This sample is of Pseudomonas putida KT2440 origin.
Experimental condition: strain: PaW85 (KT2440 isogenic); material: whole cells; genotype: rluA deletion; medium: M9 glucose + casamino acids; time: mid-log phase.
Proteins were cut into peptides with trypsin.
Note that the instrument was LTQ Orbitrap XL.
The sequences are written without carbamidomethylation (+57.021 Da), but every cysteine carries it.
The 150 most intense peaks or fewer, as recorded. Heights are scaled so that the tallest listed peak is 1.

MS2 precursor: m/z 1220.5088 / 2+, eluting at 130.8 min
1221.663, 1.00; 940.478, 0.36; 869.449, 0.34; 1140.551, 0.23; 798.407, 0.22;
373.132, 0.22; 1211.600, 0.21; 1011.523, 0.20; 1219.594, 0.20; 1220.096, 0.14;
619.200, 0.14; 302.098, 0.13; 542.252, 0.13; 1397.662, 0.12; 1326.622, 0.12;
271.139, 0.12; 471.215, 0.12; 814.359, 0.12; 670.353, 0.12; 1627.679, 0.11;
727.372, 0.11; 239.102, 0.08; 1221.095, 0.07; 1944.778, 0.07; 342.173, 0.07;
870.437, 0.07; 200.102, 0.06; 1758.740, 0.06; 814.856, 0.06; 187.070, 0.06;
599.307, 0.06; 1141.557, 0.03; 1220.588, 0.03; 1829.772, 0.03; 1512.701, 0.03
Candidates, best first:
- AGAAAEAGKAAAAEADADDMADADAGY | 99%
Mods: none; Theoretical neutral mass: 2439.0132 Da; Precursor error: -4.2 ppm; Bond coverage: 19 of 26; Protein: Protein RecA (recA, Q88ME4); Protein positions: 329-355; Protein's organism: Pseudomonas putida
Peaks accounted for:
239.10  y2+
200.10  b3+
271.14  b4+
342.17  b5+
471.22  b6+
542.25  b7+
727.37  b9+
798.41  b10+
869.45  b11+
940.48  b12+
1011.52  b13+
1140.55  b14+
1211.60  b15+
1326.62  b16+
1397.66  b17+
1512.70  b18+
814.36  b19++
1758.74  b20+
1829.77  b21+
187.07  AD internal
302.10  DAD internal
373.13  ADAD internal
814.86  b19++ 13C
1141.56  b14+ 13C